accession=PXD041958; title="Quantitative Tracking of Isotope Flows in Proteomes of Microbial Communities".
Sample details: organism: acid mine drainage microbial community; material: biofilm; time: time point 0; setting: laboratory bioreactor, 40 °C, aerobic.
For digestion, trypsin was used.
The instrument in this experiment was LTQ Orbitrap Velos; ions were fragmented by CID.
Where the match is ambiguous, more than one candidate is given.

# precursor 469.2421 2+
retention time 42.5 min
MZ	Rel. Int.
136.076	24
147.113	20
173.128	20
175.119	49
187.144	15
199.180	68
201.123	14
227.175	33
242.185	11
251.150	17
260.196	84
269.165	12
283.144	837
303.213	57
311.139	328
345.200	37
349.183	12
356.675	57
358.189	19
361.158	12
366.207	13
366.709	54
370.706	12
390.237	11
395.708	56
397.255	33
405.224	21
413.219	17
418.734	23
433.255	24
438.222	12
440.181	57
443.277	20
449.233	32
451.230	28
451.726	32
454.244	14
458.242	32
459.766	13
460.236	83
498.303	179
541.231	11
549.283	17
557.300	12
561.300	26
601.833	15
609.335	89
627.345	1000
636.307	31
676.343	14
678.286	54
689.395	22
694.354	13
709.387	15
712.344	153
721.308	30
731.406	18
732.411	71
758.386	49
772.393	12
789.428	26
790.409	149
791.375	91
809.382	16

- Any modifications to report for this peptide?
  No, nothing to report.

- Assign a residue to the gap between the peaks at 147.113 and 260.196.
  A difference of 113.083 is observed; it matches leucine or isoleucine (L/I), residue mass 113.084.

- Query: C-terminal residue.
  The residue is lysine (K).

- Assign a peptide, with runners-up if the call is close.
  1. FYETHLK (prob. 0.99)

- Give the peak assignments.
  - y5, 627.345
- a2, 283.144
- b2, 311.139
- y4, 498.303
- y6, 790.409
- b6, 791.375
- y5-H2O, 609.335
- y2, 260.196
- precursor-H2O++, 460.236
- b3, 440.181
- y6++, 395.708
- b5, 678.286
- y3, 397.255
- imm Y, 136.076
- y1, 147.113
- int(HL), 251.150
- y6-H2O, 772.393
- y2-H2O, 242.185
- b4, 541.231

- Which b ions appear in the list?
  b2, b3, b4, b5 and b6.